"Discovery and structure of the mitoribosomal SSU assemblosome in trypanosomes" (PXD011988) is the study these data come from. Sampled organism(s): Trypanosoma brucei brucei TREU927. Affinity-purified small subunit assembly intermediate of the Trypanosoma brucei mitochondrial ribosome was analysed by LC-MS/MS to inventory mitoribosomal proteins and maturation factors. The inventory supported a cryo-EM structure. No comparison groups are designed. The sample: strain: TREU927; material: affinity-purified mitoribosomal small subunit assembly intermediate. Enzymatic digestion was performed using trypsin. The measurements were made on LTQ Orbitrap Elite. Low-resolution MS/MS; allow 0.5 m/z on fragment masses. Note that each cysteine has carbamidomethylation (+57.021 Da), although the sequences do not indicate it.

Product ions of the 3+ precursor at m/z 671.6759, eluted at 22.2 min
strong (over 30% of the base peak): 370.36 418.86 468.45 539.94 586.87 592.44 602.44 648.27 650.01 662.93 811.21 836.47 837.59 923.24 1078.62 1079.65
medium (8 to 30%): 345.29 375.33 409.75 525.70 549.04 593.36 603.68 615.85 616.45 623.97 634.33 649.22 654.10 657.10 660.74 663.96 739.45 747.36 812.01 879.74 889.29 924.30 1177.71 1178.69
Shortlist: {"APSHGALTLDDVPHQEAVR": "secure, 99%"}
Modifications: none
Mass error: -0.8 ppm
Cleavages seen: 12 of 18
Protein: Uncharacterized protein (Tb10.70.7650, Q38CI0)
Position in protein: 264-282
Species: Trypanosoma brucei
Labelled peaks: y(3) at 345.29 | y(5) at 602.44 | y(6) at 739.45 | y(6)++ at 370.36 | y(7) at 836.47 | y(7)++ at 418.86 | y(8)++ at 468.45 | y(9)++ at 525.70 | y(13)++ at 747.36 | y(15)++ at 811.21 | y(16)++ at 879.74 | y(16)+++ at 586.87 | y(17)++ at 923.24 | y(17)+++ at 615.85 | y(18)+++ at 648.27 | b(7) at 634.33 | b(11) at 1078.62 | b(11)++ at 539.94 | b(12) at 1177.71 | b(4)-H2O at 375.33 | b(7)-H2O at 616.45 | y(7) isotope at 837.59 | b(11) isotope at 1079.65 | b(12) isotope at 1178.69